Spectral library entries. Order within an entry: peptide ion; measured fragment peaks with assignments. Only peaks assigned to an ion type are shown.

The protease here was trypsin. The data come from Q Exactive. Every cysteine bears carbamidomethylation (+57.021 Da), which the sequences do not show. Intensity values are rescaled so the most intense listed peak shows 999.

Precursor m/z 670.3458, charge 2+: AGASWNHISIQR
129.066		135 b2+
159.092		188 imm. W
175.119		286 y1+
269.125		126 b4-H2O+
377.223		113 y6++
503.294		845 y4+
616.378		808 y5+
696.326		187 a7+
724.317		184 b7+
753.436		956 y6+
850.457		168 y7-NH3+
867.480		999 y7+
1036.538		135 y8-NH3+
1053.561		471 y8+
1140.590		458 y9+
1339.684		824 parent+
Estimated confidence: 0.99

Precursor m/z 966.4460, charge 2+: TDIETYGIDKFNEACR
136.076		32 imm. Y
175.119		43 y1+
217.082		132 b2+
243.134		58 internal IE
302.171		25 a3+
330.166		107 b3+
335.149		27 y2+
406.187		107 y3+
459.208		76 b4+
535.229		27 y4+
542.246		50 b5-H2O+
560.256		48 b5+
649.274		126 y5+
705.309		39 b6-H2O+
796.340		281 y6+
924.437		499 y7+
957.937		28 parent-NH3++
1022.430		38 y8-NH3+
1039.463		499 y8+
1152.546		165 y9+
1192.542		49 y10-NH3+
1209.568		999 y10+
1355.612		35 y11-NH3+
1372.633		606 y11+
1456.658		27 y12-NH3+
1473.681		514 y12+
1584.704		56 y13-H2O+
1602.719		206 y13+
1715.806		161 y14+
1931.881		431 parent+
Estimated confidence: 0.99